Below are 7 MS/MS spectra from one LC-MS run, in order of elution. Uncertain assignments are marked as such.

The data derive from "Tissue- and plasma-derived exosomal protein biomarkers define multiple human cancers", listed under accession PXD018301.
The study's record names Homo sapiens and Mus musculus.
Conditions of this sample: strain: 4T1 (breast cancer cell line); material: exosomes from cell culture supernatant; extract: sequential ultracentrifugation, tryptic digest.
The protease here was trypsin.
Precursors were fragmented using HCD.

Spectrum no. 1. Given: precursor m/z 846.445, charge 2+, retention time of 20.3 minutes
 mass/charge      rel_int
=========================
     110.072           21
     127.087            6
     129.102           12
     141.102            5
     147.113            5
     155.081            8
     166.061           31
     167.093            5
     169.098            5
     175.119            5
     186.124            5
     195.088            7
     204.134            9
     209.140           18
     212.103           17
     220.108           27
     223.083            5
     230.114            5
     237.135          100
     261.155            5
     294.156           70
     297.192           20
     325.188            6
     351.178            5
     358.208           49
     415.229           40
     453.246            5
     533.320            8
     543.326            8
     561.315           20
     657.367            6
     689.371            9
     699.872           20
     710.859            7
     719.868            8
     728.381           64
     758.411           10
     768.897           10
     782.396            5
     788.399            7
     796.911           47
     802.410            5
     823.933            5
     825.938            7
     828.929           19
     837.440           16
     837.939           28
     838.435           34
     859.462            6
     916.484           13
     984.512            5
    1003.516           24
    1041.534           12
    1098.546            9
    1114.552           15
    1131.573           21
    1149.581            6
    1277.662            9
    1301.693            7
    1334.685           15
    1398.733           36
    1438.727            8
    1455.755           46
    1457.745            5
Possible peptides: {"VHGPGIQSGTTNK[Carbamidomethyl]PNK": "75%"}
Annotation:
mz,ion
110.072,immonium H
127.087,GP-CO internal
129.102,y1-H2O
147.113,y1
155.081,GP internal
167.093,HG-CO internal
195.088,HG internal
209.140,a2
212.103,PN internal
237.135,b2
261.155,y2
294.156,b3
325.188,GPGI internal
358.208,y3
533.320,a6
543.326,y4
561.315,b6
657.367,y5
689.371,b7
699.872,y13^2+
719.868,y14-NH3^2+
728.381,y14^2+
758.411,y6
788.399,y15-NH3^2+
796.911,y15^2+
837.440,parent-H2O^2+
837.939,parent-NH3^2+
838.435,parent-NH3^2+ isotope
859.462,y7
916.484,y8
1003.516,y9
1114.552,y10-NH3
1131.573,y10
1334.685,b13
1398.733,y13
1438.727,y14-NH3
1455.755,y14

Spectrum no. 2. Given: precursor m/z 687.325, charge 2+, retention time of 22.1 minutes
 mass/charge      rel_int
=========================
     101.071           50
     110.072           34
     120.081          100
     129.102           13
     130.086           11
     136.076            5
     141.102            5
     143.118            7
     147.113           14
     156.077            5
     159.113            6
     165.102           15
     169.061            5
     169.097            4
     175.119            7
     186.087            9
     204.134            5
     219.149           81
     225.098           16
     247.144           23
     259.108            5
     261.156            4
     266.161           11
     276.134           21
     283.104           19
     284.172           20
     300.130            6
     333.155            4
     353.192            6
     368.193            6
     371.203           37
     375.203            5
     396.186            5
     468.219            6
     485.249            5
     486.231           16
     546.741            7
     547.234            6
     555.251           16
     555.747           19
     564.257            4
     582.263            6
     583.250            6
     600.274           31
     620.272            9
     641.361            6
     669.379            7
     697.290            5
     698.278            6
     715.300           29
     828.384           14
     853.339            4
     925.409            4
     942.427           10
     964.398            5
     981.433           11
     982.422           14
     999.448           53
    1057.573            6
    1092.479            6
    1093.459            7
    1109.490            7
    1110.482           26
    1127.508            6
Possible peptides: {"VFQGNLDNN[Deamidated]SHK": "90%", "VFQGNLDN[Deamidated]NSHK": "10%"}
Source protein: Lactadherin (Mfge8, P21956)
Annotation (first sequence):
mz,ion
101.071,immonium Q
110.072,immonium H
120.081,immonium F
129.102,y1-H2O
130.086,y1-NH3
147.113,y1
186.087,QG internal
219.149,a2
225.098,SH internal
247.144,b2
266.161,y2-H2O
276.134,FQ internal
284.172,y2
300.130,QGN internal
333.155,FQG internal
353.192,y3-H2O
371.203,y3
375.203,b3
468.219,y4-H2O
486.231,y4
555.251,y10-H2O^2+
555.747,y10-NH3^2+
564.257,y10^2+
582.263,y5-H2O
583.250,y5-NH3
600.274,y5
697.290,y6-H2O
698.278,y6-NH3
715.300,y6
828.384,y7
925.409,y8-NH3
942.427,y8
981.433,y9-H2O
982.422,y9-NH3
999.448,y9
1109.490,y10-H2O
1110.482,y10-NH3
1127.508,y10

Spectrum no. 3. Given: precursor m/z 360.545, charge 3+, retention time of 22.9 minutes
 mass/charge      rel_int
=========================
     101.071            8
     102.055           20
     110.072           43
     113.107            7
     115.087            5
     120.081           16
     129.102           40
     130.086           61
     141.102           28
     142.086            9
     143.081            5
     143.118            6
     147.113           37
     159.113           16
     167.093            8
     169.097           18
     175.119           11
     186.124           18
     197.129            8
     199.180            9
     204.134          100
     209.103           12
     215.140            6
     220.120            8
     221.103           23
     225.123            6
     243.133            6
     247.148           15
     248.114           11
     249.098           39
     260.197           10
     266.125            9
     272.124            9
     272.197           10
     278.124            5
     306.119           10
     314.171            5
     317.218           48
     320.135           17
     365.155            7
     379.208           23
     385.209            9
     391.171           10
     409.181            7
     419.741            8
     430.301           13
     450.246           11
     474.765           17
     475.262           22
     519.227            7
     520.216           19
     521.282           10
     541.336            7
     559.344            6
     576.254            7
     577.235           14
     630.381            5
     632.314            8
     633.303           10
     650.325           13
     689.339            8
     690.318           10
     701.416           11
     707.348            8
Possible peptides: no peptide assigned

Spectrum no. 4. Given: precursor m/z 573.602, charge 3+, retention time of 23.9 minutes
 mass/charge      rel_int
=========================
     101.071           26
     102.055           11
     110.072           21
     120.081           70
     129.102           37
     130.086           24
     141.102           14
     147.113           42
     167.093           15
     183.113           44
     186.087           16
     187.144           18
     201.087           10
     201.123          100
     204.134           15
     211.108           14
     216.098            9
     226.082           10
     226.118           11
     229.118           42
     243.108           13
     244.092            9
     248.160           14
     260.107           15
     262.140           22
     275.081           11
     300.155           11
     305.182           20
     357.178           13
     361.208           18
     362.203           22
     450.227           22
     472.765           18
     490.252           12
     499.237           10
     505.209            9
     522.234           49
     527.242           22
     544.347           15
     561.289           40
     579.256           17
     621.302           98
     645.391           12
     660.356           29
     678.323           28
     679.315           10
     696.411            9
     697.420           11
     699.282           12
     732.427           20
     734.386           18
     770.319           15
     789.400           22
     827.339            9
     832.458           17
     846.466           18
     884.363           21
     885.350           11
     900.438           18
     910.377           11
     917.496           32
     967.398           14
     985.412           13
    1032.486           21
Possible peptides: {"[Carbamidomethyl]-FNAHGDANTIVC[Carbamidomethyl]NTK": "45%", "FNAH[Carbamidomethyl]GDANTIVC[Carbamidomethyl]NTK": "20%", "FNAHGD[Carbamidomethyl]ANTIVC[Carbamidomethyl]NTK": "5%"}
Annotation (first sequence):
mz,ion
110.072,immonium H
120.081,immonium F
129.102,y1-H2O
130.086,y1-NH3
147.113,y1
244.092,GDA internal
248.160,y2
362.203,y3
505.209,y4-NH3
522.234,y4
621.302,y5
699.282,b6
734.386,y6
770.319,b7
884.363,b8
967.398,b9-H2O
985.412,b9

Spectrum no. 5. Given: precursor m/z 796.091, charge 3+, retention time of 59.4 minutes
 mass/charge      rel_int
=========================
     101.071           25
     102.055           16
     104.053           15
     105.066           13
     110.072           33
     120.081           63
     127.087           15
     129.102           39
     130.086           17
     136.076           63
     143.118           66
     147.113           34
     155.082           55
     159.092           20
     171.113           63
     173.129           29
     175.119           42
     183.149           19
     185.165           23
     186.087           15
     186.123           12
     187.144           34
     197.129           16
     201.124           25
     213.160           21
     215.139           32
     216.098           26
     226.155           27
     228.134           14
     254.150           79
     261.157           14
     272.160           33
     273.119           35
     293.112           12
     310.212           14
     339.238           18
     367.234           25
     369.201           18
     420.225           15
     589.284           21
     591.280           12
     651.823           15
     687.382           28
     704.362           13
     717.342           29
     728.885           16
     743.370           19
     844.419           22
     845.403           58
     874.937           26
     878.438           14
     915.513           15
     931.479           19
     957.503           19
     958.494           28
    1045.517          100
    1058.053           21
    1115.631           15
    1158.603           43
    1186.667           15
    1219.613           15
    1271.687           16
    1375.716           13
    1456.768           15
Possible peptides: {"GLTPGVIYEGQLISIQQYGH[Carbamidomethyl]R": "70%"}
Annotation:
mz,ion
101.071,immonium Q
102.055,immonium E
110.072,immonium H
127.087,PG-CO internal
136.076,immonium Y
143.118,a2
155.082,PG internal
171.113,b2
173.129,IS-CO internal
175.119,y1
185.165,VI-CO internal
186.087,GQ internal
187.144,LT-CO internal
197.129,LT-H2O internal
201.124,IS internal
213.160,VI internal
215.139,LT internal
254.150,b3-H2O
272.160,b3
293.112,YE internal
367.234,PGVI internal
369.201,y2
589.284,y4
717.342,y5
728.885,y12^2+
845.403,y6
874.937,y14^2+
931.479,y15^2+
958.494,y7
1045.517,y8
1058.053,y18^2+
1158.603,y9
1271.687,y10
1456.768,y12

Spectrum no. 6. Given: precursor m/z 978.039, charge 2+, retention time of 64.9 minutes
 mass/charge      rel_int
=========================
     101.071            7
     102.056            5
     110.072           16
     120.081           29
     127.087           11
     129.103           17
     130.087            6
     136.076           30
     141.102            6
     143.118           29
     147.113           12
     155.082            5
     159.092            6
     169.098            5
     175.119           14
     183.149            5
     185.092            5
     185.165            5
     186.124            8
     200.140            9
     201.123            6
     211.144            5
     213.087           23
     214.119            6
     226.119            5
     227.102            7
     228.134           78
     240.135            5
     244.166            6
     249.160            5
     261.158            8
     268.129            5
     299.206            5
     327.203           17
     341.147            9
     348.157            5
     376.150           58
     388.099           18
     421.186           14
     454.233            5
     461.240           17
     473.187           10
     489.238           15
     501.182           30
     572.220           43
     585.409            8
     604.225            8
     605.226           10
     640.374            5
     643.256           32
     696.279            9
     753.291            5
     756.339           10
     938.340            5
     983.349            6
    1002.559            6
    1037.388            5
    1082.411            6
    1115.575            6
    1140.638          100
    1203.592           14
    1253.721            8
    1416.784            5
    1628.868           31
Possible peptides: {"[Carbamidomethyl]-LGVPDYIPSQQDILLAR": "40%"}
Annotation:
mz,ion
101.071,immonium Q
136.076,immonium Y
143.118,a1
175.119,y1
200.140,a2
228.134,b2
299.206,a3
327.203,b3
376.150,PDY internal
461.240,YIPS internal
489.238,PDYI internal
585.409,y5
1140.638,y10
1253.721,y11
1416.784,y12
1628.868,y14

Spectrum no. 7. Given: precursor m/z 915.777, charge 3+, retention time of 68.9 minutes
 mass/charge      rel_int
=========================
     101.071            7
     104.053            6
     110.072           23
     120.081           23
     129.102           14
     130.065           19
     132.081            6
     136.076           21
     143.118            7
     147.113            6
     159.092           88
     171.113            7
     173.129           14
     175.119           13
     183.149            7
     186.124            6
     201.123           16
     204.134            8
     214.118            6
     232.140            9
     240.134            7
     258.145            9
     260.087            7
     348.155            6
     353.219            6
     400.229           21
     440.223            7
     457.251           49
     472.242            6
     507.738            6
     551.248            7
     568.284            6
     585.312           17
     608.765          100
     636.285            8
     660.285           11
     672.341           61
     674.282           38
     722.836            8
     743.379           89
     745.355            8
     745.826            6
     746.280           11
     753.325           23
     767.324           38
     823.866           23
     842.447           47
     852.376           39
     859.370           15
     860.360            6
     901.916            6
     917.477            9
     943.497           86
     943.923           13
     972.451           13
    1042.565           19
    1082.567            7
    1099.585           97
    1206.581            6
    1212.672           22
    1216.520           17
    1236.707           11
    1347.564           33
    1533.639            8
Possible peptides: {"SD[Carbamidomethyl]PDHHIIEDMWLGVTVASQGPAGR": "30%", "[Carbamidomethyl]-SDPDHHIIEDMWLGVTVASQGPAGR": "15%", "SDPDHH[Carbamidomethyl]IIEDMWLGVTVASQGPAGR": "10%", "SDPDH[Carbamidomethyl]HIIEDMWLGVTVASQGPAGR": "10%"}
Annotation (first sequence):
mz,ion
101.071,immonium Q
104.053,immonium M
110.072,immonium H
143.118,LG-CO internal
159.092,immonium W
171.113,LG internal
173.129,VT-CO internal
175.119,y1
201.123,VT internal
232.140,y2
240.134,GVT-H2O internal
258.145,GVT internal
260.087,b2
400.229,y4
440.223,y5-NH3
457.251,y5
551.248,b9^2+
568.284,y6-NH3
585.312,y6
608.765,b10^2+
672.341,y7
674.282,b11^2+
743.379,y8
746.280,b6
767.324,b12^2+
823.866,b13^2+
842.447,y9
852.376,b14^2+
859.370,b7
901.916,b15^2+
943.497,y10
972.451,b8
1042.565,y11
1082.567,y12-NH3
1099.585,y12
1212.672,y13
1216.520,b10
1347.564,b11
1533.639,b12